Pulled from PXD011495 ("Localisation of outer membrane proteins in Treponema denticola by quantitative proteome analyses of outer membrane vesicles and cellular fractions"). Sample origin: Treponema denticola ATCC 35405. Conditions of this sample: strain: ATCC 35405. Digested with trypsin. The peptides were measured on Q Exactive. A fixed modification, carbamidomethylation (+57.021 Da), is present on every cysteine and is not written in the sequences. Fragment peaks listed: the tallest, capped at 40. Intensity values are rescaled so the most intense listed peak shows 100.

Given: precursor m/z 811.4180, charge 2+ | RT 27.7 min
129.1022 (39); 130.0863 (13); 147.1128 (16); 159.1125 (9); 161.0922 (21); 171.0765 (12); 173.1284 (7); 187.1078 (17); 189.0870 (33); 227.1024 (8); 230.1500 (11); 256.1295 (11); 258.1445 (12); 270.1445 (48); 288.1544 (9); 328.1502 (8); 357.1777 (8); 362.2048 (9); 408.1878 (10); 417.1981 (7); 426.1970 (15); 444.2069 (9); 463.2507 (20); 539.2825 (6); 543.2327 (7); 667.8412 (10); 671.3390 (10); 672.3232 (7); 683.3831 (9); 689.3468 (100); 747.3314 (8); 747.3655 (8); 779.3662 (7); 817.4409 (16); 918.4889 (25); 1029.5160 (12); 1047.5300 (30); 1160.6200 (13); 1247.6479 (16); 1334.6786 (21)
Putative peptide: TSVSSIETKPETSQK
Confidence: confident
Modified residues: none
Chemical formula: C67H116N18O28
Calculated mass: 1620.8206 Da
Bond coverage: 11 of 14
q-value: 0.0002
Protein's organism: Treponema denticola
Measured neutral mass: 1620.821 Da
Stretches of unproven order: T1-S2, P10-E11, S13-Q14
Fragment ions:
- y1, 147.11
- y3, 362.20
- y4, 463.25
- y6, 689.35
- y7, 817.44
- y8, 918.49
- y9, 1047.53
- y10, 1160.62
- y11, 1247.65
- y12, 1334.68
- y12^2, 667.84
- b2, 189.09
- b3, 288.15
- y1-H2O, 129.10
- y1-NH3, 130.09
- y2-NH3, 258.14
- y6-H2O, 671.34
- y6-NH3, 672.32
- y9-H2O, 1029.52
- b2-H2O, 171.08
- b3-H2O, 270.14
- b4-H2O, 357.18
- b5-H2O, 444.21
- a2, 161.09
- internal SV-CO, 159.11
- internal SV, 187.11
- internal PE, 227.10
- internal TK, 230.15
- internal PET, 328.15
- internal SSIE, 417.20